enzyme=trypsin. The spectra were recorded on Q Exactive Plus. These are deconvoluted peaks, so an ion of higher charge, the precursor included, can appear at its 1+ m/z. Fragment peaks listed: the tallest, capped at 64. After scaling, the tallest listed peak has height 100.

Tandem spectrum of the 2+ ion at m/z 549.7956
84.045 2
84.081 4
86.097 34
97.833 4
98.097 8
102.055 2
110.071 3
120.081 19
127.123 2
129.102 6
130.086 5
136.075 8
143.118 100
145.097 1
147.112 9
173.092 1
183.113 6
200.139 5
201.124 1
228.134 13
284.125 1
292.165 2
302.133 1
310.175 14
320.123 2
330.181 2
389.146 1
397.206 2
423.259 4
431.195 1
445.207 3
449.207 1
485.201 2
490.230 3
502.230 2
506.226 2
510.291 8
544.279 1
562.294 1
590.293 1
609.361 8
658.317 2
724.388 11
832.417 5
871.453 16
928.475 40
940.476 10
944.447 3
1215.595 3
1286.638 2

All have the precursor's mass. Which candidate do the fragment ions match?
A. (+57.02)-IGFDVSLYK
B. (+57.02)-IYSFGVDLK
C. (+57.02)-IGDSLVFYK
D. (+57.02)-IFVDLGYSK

Candidate A: (+57.02)-IGFDVSLYK. Number of matched b and y ions: 10 for A, 2 for B, 5 for C and 3 for D.

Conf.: 85%
Labelled peaks: imm. K-NH3 (84.08), imm. L/I (86.10), imm. F (120.08), y1-H2O (129.10), y1-NH3 (130.09), imm. Y (136.08), a1 (143.12), y1 (147.11), int SL-H2O (183.11), a2 (200.14), int SL (201.12), b2 (228.13), int DVS-H2O (284.13), y2-H2O (292.17), int DVS (302.13), y2 (310.18), int GFD (320.12), y3 (423.26), b4 (490.23), y4 (510.29), y5 (609.36), b6-H2O (658.32), y6 (724.39), y7 (871.45), y8 (928.48)